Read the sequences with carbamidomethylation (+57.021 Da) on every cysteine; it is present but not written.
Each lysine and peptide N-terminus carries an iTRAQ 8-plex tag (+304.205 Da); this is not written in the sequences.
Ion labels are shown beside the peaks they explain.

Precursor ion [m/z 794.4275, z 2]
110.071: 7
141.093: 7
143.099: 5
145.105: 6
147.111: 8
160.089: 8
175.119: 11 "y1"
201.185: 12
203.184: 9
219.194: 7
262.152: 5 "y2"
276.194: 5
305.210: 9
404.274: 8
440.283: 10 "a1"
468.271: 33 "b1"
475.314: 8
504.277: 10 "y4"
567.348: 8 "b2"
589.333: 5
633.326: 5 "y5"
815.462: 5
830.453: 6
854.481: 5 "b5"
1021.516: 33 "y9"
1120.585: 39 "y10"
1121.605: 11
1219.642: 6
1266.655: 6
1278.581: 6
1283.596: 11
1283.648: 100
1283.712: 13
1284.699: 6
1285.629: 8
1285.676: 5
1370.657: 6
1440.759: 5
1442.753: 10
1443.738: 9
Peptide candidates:
- YVSSLTEEISR: firm
Formula: C62[13C]7H114N17[15N]O24
Monoisotopic mass: 1586.8459 Da
Precursor error: -3.4 ppm
Cleavages seen: 7 of 10
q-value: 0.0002
From protein: Protein ERGIC-53 (Lman1, Q9D0F3)

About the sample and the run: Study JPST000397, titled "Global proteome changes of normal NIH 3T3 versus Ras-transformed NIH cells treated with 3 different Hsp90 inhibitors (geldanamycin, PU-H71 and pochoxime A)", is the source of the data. The sample was obtained from Mus musculus. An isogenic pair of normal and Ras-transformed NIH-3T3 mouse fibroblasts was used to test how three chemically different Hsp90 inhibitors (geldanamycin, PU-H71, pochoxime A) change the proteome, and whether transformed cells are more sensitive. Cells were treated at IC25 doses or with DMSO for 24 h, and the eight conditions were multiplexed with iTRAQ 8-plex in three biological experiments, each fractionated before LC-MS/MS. The sample: material: cultured fibroblast cells; time: 24 h treatment; medium: DMEM with 10% fetal bovine serum; mixed in run: normal NIH-3T3 and Ras-transformed NIH-3T3 cells treated with vehicle (DMSO), geldanamycin, PU-H71 or pochoxime A. The proteins had been digested by trypsin. Recorded on TripleTOF 5600.